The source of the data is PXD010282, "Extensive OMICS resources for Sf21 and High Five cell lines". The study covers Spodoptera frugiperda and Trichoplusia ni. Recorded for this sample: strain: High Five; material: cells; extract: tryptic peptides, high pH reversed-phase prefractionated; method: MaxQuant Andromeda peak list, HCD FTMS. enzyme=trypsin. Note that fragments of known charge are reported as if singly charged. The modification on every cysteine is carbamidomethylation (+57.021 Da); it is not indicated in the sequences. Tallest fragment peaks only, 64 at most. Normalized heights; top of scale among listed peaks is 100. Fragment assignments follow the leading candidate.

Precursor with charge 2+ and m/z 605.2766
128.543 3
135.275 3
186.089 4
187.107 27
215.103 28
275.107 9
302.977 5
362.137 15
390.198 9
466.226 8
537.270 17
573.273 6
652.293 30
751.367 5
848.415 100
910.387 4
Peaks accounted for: 187.107 -> a2, 215.103 -> b2, 362.137 -> b3, 390.198 -> y4, 537.270 -> y5, 652.293 -> y6, 751.367 -> y7, 848.415 -> y8
Ranking: {"DVM[Oxidation]PVN[Deamidated]FEGGK": "confident"}
Modified residues: oxidation on M3 and deamidation on N6; Precursor error: +0.3 ppm; Cleavages seen: 6 of 10; Neutral mass: 1208.539 Da; Residues whose order the peaks leave open: D1-V2, E8-K11